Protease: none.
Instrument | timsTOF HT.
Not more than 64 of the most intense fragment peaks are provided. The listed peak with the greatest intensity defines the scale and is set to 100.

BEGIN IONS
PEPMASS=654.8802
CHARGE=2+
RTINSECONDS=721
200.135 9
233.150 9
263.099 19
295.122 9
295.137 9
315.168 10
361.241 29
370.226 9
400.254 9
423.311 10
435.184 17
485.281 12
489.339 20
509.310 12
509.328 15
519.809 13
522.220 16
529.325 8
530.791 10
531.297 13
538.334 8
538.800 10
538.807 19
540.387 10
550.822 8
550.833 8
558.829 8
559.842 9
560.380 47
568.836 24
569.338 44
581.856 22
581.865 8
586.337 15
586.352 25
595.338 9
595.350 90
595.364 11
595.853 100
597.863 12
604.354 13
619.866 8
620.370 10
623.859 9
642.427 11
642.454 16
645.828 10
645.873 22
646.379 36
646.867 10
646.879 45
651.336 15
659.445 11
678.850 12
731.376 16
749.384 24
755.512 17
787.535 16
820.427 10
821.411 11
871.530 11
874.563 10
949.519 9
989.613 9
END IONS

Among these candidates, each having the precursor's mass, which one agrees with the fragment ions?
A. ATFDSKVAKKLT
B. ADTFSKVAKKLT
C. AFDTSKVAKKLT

The answer is ATFDSKVAKKLT, option A. In terms of matched b and y ions, the counts are 15 for A, 13 for B and 13 for C.

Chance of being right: 0.99
Fragment matches:
mz,ion
595.85,b11++ iso1
595.35,b11++
560.38,y5
361.24,y3
586.35,b11-H2O++
568.84,y10++
749.38,b7
645.87,parent-H2O++
489.34,y4
538.81,b10++
435.18,b4
522.22,b5
731.38,b7-H2O
787.54,y7
642.43,y6-NH3
659.45,y6
874.56,y8
820.43,b8
989.61,y9
233.15,y2
559.84,y10-H2O++